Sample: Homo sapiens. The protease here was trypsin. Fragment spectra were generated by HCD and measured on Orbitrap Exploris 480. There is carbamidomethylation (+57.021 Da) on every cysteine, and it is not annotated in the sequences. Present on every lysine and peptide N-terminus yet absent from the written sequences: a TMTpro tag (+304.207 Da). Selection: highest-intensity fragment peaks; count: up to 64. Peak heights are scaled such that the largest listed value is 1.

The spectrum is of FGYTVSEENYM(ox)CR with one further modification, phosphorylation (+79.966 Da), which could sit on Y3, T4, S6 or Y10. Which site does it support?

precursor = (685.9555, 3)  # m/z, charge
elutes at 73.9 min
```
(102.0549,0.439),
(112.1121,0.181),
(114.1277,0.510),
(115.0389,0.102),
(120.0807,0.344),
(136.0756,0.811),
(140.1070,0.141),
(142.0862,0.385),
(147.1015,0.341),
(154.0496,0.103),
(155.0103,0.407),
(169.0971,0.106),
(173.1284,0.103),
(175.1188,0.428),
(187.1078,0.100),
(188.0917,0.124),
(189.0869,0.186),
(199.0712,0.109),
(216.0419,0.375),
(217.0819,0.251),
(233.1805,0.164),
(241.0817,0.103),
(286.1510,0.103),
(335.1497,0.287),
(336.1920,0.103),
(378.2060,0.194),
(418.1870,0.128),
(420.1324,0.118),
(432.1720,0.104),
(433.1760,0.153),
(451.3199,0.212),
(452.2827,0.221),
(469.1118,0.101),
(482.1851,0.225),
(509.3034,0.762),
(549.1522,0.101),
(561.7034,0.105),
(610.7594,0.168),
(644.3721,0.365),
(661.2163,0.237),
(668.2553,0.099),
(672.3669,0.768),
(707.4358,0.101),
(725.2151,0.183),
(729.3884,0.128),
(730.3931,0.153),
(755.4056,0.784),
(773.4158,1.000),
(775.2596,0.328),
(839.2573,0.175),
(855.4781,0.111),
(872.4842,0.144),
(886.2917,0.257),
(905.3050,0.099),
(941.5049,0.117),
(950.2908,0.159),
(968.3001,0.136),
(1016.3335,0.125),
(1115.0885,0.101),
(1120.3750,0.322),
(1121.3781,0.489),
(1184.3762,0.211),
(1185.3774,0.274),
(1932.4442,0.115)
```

When tested against y4 at 725.2151, y5 at 839.2573 and y6 at 968.3001, the placement at Y10 holds and the placement at S6 does not. The fragment evidence, y4 at 725.2151, b4 at 773.4158 and y8 at 1184.3762, agrees with Y10 but not with T4. For b3 at 672.3669, b4 at 773.4158 and y8 at 1184.3762, Y10 gives a match and placement on Y3 gives none. Site = Y10; peptide = FGYTVSEENY(ph)M(ox)CR.

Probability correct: 99%
Fragment ions: 175.1188 y1, 335.1497 y2, 482.1851 y3, 725.2151 y4, 839.2573 y5, 420.1324 y5^2, 968.3001 y6, 1184.3762 y8, 452.2827 b1, 509.3034 b2, 672.3669 b3, 773.4158 b4, 872.4842 b5, 418.1870 y3-CH4SO, 661.2163 y4-CH4SO, 775.2596 y5-CH4SO, 950.2908 y6-H2O, 1120.3750 y8-CH4SO, 755.4056 b4-H2O, 941.5049 b6-H2O, 644.3721 a3, 169.0971 VS-H2O internal, 187.1078 VS internal, 189.0869 SE-CO internal, 199.0712 SE-H2O internal, 217.0819 SE internal, 102.0549 imm. E, 120.0807 imm. F, 136.0756 imm. Y, 216.0419 imm. Y(ph), 1185.3774 y8+i